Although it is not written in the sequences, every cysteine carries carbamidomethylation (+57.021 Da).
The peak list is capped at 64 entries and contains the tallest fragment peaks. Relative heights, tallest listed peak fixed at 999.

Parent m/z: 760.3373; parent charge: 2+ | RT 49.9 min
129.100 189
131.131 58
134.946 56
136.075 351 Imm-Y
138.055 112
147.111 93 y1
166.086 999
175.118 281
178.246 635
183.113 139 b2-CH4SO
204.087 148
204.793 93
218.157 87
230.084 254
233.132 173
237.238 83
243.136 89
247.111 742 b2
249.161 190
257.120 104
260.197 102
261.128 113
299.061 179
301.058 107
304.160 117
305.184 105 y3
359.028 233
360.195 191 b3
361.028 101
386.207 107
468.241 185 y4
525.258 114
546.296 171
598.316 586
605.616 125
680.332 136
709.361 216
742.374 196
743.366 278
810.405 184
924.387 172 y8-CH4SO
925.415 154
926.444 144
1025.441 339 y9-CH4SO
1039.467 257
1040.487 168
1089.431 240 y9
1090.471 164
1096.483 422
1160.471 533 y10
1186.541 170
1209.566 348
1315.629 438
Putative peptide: VM(+15.99)IATEDEM(+15.99)YSAK
Confidence: confident
Formula: C63H102N14O25S2 | Calculated monoisotopic mass: 1518.6582 Da | Order taken from the database: V1-M2, T5-M9, S11-A12

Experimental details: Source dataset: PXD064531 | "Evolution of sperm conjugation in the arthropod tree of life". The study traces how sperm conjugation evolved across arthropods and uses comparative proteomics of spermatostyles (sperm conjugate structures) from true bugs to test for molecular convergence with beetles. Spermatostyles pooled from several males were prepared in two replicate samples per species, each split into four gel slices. Sample conditions: organism: Cuerna striata; material: spermatostyles (pooled from several males); extract: SDS-PAGE gel slice, in-gel tryptic digest; fraction: gel slice 3. The peptides come from proteins digested with trypsin. The mass spectrometer used for acquisition was Orbitrap Fusion Lumos.